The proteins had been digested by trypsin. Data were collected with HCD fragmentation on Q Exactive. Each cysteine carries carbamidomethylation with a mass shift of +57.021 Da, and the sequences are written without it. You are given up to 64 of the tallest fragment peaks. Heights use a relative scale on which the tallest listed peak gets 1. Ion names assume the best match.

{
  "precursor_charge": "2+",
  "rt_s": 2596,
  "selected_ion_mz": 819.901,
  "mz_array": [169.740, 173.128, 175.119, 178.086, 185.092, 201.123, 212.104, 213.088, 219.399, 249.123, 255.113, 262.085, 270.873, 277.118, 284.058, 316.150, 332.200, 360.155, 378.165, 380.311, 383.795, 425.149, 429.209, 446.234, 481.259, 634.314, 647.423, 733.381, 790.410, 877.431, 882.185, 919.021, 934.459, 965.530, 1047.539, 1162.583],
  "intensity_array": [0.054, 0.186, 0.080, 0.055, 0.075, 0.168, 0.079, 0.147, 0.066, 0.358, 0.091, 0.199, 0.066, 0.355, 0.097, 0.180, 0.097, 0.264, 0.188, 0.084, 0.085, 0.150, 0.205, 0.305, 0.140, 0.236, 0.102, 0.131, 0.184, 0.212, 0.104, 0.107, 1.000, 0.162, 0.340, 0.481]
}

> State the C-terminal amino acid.
Arginine [R].

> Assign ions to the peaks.
175.119 y1 +R | 446.234 y4 +PSS | 634.314 y6 +TS | 733.381 y7 +V | 790.410 y8 +G | 877.431 y9 +S | 934.459 y10 +G | 1047.539 y11 +L | 277.118 b2 +FE | 378.165 b3 +T | 429.209 y4-NH3 | 360.155 b3-H2O | 249.123 a2 | 173.128 internal TV-CO | 185.092 internal SP | 201.123 internal TV | 316.150 internal TVD

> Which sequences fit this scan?
FETVDLGSGVTSPSSR - 0.99

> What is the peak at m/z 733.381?
Identity of m/z 733.381: y7 - the last 7 residues (VTSPSSR), charge 1+.

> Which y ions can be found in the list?
y1, y4, y6, y7, y8, y9, y10 and y11.

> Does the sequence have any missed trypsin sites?
None were missed.

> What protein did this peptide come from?
M protein repeat protein (MMYC01_200366, A0A175WHG4), residues 486 to 501.